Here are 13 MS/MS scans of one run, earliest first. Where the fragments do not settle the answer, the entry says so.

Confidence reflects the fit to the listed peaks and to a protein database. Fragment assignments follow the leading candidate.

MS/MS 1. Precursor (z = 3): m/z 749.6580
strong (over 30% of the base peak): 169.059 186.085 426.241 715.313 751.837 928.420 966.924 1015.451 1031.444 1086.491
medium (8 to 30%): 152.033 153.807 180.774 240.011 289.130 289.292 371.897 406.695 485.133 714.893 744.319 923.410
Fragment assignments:
426.24	y_4+
715.31	y_6+ +C[Carbamidomethyl]E
928.42	y_9+ +GGV
1015.45	y_10+ +S
1086.49	y_11+ +A
751.84	y_14++ +C[Carbamidomethyl]KQ
923.41	y_17++ +N[Deamidated]EV
966.92	y_18++ +S
1031.44	y_19++ +E
186.09	b_2+ +GQ
169.06	b_2-NH3+
289.13	internal C[Carbamidomethyl]K
Assignment: GQESN[Deamidated]EVC[Carbamidomethyl]KQASGGVC[Carbamidomethyl]EGPPR
Chance of being right: 0.85

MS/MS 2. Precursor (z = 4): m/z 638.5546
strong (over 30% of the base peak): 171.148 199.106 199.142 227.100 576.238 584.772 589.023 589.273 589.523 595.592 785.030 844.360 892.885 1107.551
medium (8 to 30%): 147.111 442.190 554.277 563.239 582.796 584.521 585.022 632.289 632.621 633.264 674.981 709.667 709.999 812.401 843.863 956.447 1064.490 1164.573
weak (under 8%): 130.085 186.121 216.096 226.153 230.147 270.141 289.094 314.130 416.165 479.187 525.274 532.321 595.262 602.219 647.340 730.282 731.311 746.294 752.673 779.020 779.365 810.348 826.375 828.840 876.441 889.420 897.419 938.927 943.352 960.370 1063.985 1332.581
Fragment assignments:
147.11	y_1+ +K
479.19	y_4+ +C[Carbamidomethyl]GD
576.24	y_5+ +P
826.38	y_7+ +IH
897.42	y_8+ +A
1107.55	y_10+ +PL
554.28	y_10++
812.40	y_14++
876.44	y_15++ +Q
956.45	y_16++ +C[Carbamidomethyl]
1063.99	y_18++ +SQ
709.67	y_18+++
752.67	y_19+++ +E
785.03	y_20+++ +P
589.02	y_20++++
199.14	b_2+ +VV
130.09	y_1-NH3+
171.15	a_2+
314.13	internal PES
442.19	internal PESQ
532.32	internal PLAIH
602.22	internal PESQC[Carbamidomethyl]
589.27	y_20++++ 13C
589.52	y_20++++ 13C2
710.00	y_18+++ 13C
1064.49	y_18++ 13C
Assignment: VVPESQC[Carbamidomethyl]QTETK[Carbamidomethyl]PLAIHPC[Carbamidomethyl]GDK
Chance of being right: 0.50
Not ruled out: VVPESQC[Carbamidomethyl]QTE[Carbamidomethyl]TKPLAIHPC[Carbamidomethyl]GDK [0.25]
The fragments leave the site open.

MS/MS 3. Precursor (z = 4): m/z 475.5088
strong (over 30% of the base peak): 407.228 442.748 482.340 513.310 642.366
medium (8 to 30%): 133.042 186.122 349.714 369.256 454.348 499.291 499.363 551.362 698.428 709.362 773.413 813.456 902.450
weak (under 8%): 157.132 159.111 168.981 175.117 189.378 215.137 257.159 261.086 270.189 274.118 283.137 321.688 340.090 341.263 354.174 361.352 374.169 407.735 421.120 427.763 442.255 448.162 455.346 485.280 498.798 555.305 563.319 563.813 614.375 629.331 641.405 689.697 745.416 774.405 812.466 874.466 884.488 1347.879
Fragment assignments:
175.12	y_1+ +R
513.31	y_4+ +PQI
257.16	y_4++
641.41	y_5+ +K
698.43	y_6+ +G
349.71	y_6++
813.46	y_7+ +N[Deamidated]
407.23	y_7++
884.49	y_8+ +A
442.75	y_8++
499.29	y_9++ +L
563.81	y_10++ +E
629.33	y_11++ +M
270.19	b_2+ +RL
369.26	b_3+ +V
482.34	b_4+ +L
642.37	b_5+ +C[Carbamidomethyl]
321.69	b_5++
773.41	b_6+ +M
902.45	b_7+ +E
555.31	y_10-NH3++
341.26	a_3+
454.35	a_4+
614.38	a_5+
745.42	a_6+
186.12	internal GK
261.09	internal ME
274.12	internal LC[Carbamidomethyl]
374.17	internal MEL
421.12	internal C[Carbamidomethyl]ME
133.04	imm(C(cam))
Assignment: RLVLC[Carbamidomethyl]MELAN[Deamidated]GKPQIR
Chance of being right: 0.99

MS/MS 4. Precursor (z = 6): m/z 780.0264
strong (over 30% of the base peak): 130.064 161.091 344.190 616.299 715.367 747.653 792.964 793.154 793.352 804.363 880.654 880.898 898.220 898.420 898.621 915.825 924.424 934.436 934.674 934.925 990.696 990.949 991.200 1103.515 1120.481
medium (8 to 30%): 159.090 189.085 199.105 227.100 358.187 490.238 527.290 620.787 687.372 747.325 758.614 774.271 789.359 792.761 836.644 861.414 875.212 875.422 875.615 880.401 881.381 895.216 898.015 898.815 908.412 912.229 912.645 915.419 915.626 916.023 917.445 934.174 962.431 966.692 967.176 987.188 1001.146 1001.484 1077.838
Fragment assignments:
490.24	y_3+ +WER
804.36	y_6+ +AQD
917.45	y_7+ +L
1103.52	y_8+ +W
620.79	y_9++ +H
1120.48	y_18++
747.33	y_18+++
924.42	y_23+++
189.09	b_2+ +TS
616.30	b_6+
715.37	b_7+ +V
358.19	b_7++
161.09	a_2+
687.37	a_7+
159.09	imm(W)
747.65	y_18+++ 13C
Assignment: TSDGRVVPESQC[Carbamidomethyl]QTETKPLAIHPC[Carbamidomethyl]GDKNC[Carbamidomethyl]PAHWLAQDWER with an M+1 precursor
Chance of being right: 0.85

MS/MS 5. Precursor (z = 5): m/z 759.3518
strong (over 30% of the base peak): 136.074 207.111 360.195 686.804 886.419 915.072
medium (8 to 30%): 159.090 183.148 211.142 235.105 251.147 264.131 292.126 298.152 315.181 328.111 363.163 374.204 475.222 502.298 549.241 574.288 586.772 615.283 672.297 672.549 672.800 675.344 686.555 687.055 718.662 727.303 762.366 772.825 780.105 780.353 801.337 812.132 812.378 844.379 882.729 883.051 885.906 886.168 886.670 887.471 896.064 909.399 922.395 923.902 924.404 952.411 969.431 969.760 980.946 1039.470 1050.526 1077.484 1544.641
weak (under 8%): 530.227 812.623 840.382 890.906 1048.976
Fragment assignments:
360.20	y_3+ +GQR
475.22	y_4+ +D
574.29	y_5+ +V
675.34	y_6+ +T
762.37	y_7+ +S
922.40	y_8+ +C[Carbamidomethyl]
530.23	y_9++ +H
586.77	y_10++ +L
1544.64	y_13+ +PC[Carbamidomethyl]D
772.83	y_13++
923.90	y_16++ +SSK
1077.48	y_18++ +H[Carbamidomethyl]I
718.66	y_18+++
844.38	y_21+++ +DYV
915.07	y_23+++ +PD
969.43	y_24+++ +Y
1039.47	y_26+++ +PL
235.11	b_2+ +AY
363.16	b_3+ +Q
549.24	b_4+ +W
887.47	b_7+ +KPL
1050.53	b_8+ +Y
207.11	a_2+
183.15	internal PL-CO
211.14	internal PL
251.15	internal LH
264.13	internal YQ-CO
292.13	internal YQ
315.18	internal WK
328.11	internal PDD
374.20	internal PLY
502.30	internal KPLY
136.07	imm(Y)
159.09	imm(W)
924.40	y_16++ 13C
969.76	y_24+++ 13C
Assignment: AYQWKPLYPDDYVH[Carbamidomethyl]ISSKPC[Carbamidomethyl]DLHC[Carbamidomethyl]STVDGQR
Chance of being right: 0.30
Not ruled out: AYQWKPLYPDDYVHISSK[Carbamidomethyl]PC[Carbamidomethyl]DLHC[Carbamidomethyl]STVDGQR [0.15]; AYQWKPLYPD[Carbamidomethyl]DYVHISSKPC[Carbamidomethyl]DLHC[Carbamidomethyl]STVDGQR [0.10]; AYQWKPLYPDD[Carbamidomethyl]YVHISSKPC[Carbamidomethyl]DLHC[Carbamidomethyl]STVDGQR [0.10]
The fragments leave the site open.

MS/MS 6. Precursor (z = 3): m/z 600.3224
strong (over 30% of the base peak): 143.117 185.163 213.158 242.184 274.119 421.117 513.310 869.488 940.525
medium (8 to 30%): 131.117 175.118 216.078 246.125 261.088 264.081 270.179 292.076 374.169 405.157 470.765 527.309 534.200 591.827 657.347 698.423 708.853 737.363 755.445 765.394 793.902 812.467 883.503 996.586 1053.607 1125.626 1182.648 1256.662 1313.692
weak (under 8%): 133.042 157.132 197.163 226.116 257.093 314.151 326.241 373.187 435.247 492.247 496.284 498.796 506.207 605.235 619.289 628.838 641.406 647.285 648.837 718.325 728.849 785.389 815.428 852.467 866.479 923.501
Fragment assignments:
175.12	y_1+ +R
513.31	y_4+ +PQI
698.42	y_5+ +K[Carbamidomethyl]
755.45	y_6+ +G
869.49	y_7+ +N
435.25	y_7++
940.53	y_8+ +A
470.77	y_8++
1053.61	y_9+ +L
527.31	y_9++
1182.65	y_10+ +E
591.83	y_10++
1313.69	y_11+ +M
657.35	y_11++
737.36	y_12++ +C[Carbamidomethyl]
793.90	y_13++ +L
213.16	b_2+ +LV
326.24	b_3+ +L
496.28	y_4-NH3+
852.47	y_7-NH3+
923.50	y_8-NH3+
648.84	y_11-NH3++
728.85	y_12-NH3++
785.39	y_13-NH3++
185.16	a_2+
226.12	internal PQ
246.13	internal LC[Carbamidomethyl]-CO
261.09	internal ME
264.08	internal C[Carbamidomethyl]M-CO
274.12	internal LC[Carbamidomethyl]
292.08	internal C[Carbamidomethyl]M
373.19	internal VLC[Carbamidomethyl]
374.17	internal MEL
405.16	internal LC[Carbamidomethyl]M
421.12	internal C[Carbamidomethyl]ME
534.20	internal LC[Carbamidomethyl]ME
133.04	imm(C(cam))
Assignment: LVLC[Carbamidomethyl]MELANGK[Carbamidomethyl]PQIR
Chance of being right: 0.75

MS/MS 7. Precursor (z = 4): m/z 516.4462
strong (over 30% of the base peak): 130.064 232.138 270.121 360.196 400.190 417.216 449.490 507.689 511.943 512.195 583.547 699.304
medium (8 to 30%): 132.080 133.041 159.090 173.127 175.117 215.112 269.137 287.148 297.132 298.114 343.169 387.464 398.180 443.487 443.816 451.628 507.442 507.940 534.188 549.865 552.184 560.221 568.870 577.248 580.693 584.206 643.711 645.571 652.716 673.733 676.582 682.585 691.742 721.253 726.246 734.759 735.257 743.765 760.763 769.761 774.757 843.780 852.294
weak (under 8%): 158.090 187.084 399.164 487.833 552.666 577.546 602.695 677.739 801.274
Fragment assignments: nothing assigned
Assignment: no confident match

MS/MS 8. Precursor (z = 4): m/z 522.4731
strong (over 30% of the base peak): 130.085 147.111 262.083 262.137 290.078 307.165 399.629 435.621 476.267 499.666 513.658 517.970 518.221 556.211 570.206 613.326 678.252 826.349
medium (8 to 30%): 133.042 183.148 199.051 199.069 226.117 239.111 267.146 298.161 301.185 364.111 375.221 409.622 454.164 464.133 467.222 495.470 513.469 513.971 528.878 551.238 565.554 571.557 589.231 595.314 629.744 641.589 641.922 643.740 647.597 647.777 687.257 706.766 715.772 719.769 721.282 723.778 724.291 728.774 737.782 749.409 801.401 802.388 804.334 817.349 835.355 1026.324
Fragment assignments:
147.11	y_1+ +K
262.14	y_2+ +D
375.22	y_3+ +L
476.27	y_4+ +T
613.33	y_5+ +H
307.17	y_5++
801.40	y_7+ +ST
290.08	b_2+ +C[Carbamidomethyl]E
1026.32	b_9+
130.09	y_1-NH3+
595.31	y_5-H2O+
298.16	y_5-H2O++
133.04	a_1+
262.08	a_2+
517.97	precursor-H2O++++
518.22	precursor-NH3++++
239.11	internal TH
467.22	internal HTLD
Assignment: C[Carbamidomethyl]EPIGC[Carbamidomethyl]DGVLFSTHTLDK plus a calcium ion in place of two protons (+37.947 Da), site not determined
Chance of being right: 0.40

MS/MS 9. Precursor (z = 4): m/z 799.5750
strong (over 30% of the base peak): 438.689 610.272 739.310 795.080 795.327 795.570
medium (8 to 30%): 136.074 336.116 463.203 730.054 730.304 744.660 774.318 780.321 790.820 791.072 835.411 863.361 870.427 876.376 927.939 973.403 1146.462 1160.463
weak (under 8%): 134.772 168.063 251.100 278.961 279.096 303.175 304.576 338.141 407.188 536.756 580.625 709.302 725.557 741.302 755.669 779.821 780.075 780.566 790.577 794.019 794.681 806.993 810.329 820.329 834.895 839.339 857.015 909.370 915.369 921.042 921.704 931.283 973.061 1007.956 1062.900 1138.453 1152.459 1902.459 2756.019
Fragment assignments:
303.18	y_3+ +AGR
463.20	y_4+ +C[Carbamidomethyl]
610.27	y_5+ +F
739.31	y_6+ +E
876.38	y_7+ +H
438.69	y_7++
536.76	y_9++ +PV
834.90	y_14++
870.43	y_15++ +A
580.63	y_15+++
927.94	y_16++ +D
1007.96	y_17++ +C[Carbamidomethyl]
755.67	y_19+++ +SY
794.02	y_20+++ +D
921.04	y_23+++ +E[Cation:Ca]VD
973.06	y_25+++ +GV
730.05	y_25++++
279.10	b_2+ +YD
336.12	b_3+ +G
931.28	b_8+
1160.46	b_20++
251.10	a_2+
795.08	precursor-H2O++++
795.33	precursor-NH3++++
136.07	imm(Y)
730.30	y_25++++ 13C
795.57	precursor-NH3++++ 13C
973.40	y_25+++ 13C
Assignment: YDGVEVDDSYC[Carbamidomethyl]DALTRPEPVHEFC[Carbamidomethyl]AGR with a calcium ion in place of two protons (+37.947 Da) (unlocalised)
Chance of being right: 0.90

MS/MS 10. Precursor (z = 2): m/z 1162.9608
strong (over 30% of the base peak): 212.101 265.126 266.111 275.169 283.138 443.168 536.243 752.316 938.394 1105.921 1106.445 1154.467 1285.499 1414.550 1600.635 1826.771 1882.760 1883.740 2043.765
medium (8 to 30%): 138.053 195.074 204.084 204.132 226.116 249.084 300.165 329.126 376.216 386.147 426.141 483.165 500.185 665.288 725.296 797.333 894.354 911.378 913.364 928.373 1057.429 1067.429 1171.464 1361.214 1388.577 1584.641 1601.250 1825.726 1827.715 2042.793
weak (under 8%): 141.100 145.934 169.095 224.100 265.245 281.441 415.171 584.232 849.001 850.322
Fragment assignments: nothing assigned
Assignment: unknown

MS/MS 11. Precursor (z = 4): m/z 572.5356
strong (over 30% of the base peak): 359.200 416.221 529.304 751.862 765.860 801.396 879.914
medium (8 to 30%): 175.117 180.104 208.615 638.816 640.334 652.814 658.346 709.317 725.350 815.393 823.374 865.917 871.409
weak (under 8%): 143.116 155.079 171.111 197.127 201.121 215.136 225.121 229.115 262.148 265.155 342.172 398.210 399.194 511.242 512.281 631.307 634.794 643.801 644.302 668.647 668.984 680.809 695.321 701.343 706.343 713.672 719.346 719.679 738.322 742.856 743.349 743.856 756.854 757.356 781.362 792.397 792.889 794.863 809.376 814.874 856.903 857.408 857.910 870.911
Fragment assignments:
175.12	y_1+ +R
262.15	y_2+ +S
359.20	y_3+ +P
180.10	y_3++
416.22	y_4+ +G
208.62	y_4++
529.30	y_5+ +L
265.16	y_5++
658.35	y_6+ +E
643.80	y_12++
781.36	y_14++ +FQ
171.11	b_2+ +LG
342.17	y_3-NH3+
398.21	y_4-H2O+
399.19	y_4-NH3+
512.28	y_5-NH3+
640.33	y_6-H2O+
634.79	y_12-H2O++
143.12	a_2+
644.30	y_12++ 13C
Assignment: LGLNSQLFQPPAPEVELGPSR with a calcium ion in place of two protons (+37.947 Da) (unlocalised)
Chance of being right: 0.90

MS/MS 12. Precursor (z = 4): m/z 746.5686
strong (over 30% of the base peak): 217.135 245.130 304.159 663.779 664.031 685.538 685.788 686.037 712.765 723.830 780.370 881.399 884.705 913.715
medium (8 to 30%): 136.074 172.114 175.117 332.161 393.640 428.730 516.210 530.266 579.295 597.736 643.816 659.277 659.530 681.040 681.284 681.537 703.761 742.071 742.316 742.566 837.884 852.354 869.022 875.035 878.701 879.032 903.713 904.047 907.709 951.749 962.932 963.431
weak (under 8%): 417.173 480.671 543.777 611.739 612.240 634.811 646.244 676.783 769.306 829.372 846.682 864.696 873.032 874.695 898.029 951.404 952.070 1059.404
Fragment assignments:
175.12	y_1+ +R
304.16	y_2+ +E
428.73	y_7++
543.78	y_9++ +TE
579.30	y_10++ +A
643.82	y_11++ +E
723.83	y_12++ +C[Carbamidomethyl]
780.37	y_13++ +L
837.88	y_14++ +D
881.40	y_15++ +S
962.93	y_16++ +Y
852.35	y_22+++
884.71	y_23+++ +P
663.78	y_23++++
913.72	y_24+++ +S
685.54	y_24++++
951.40	y_25+++ +L
245.13	b_2+ +ML
332.16	b_3+ +S
1059.40	b_10+
634.81	y_11-H2O++
829.37	y_14-NH3++
217.14	a_2+
742.07	precursor-H2O++++
742.32	precursor-NH3++++
136.07	imm(Y)
664.03	y_23++++ 13C
685.79	y_24++++ 13C
686.04	y_24++++ 13C2
742.57	precursor-NH3++++ 13C
963.43	y_16++ 13C
Assignment: MLSPGFDSSVYSDLC[Carbamidomethyl]EATEAVRPEER and a calcium ion in place of two protons (+37.947 Da), position not fixed by the fragments
Chance of being right: 0.90

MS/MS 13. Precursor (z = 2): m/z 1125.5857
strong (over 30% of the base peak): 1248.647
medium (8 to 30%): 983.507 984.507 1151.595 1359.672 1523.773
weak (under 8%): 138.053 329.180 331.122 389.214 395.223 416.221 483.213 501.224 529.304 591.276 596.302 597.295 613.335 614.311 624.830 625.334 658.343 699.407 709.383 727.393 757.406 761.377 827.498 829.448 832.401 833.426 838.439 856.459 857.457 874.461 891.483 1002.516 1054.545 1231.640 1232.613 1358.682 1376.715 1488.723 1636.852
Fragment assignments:
416.22	y_4+
529.30	y_5+ +L
658.34	y_6+ +E
757.41	y_7+ +V
983.51	y_9+ +PE
1054.55	y_10+ +A
1151.60	y_11+ +P
1248.65	y_12+ +P
624.83	y_12++
1376.72	y_13+ +Q
1523.77	y_14+ +F
1636.85	y_15+ +L
614.31	b_6+
727.39	b_7+ +L
874.46	b_8+ +F
1002.52	b_9+ +Q
1358.68	y_13-H2O+
1359.67	y_13-NH3+
596.30	b_6-H2O+
709.38	b_7-H2O+
856.46	b_8-H2O+
984.51	b_9-H2O+
329.18	internal SQL
331.12	internal N[Deamidated]SQ
389.21	internal QLF
Assignment: LGLN[Deamidated]SQLFQPPAPEVELGPSR
Chance of being right: 0.70
Not ruled out: LGLNSQ[Deamidated]LFQPPAPEVELGPSR [0.25]
The fragments leave the site open.

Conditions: Organism of origin: Mus musculus. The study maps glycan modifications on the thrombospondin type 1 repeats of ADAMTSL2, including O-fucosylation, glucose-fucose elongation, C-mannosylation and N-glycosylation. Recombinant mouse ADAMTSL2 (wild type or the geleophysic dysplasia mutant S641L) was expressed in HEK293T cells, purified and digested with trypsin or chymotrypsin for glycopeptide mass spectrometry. Sample conditions: strain: HEK293T (expression host); material: purified recombinant ADAMTSL2-Myc-6xHis protein. Digestion: trypsin. Precursors were fragmented using HCD; instrument: Q Exactive.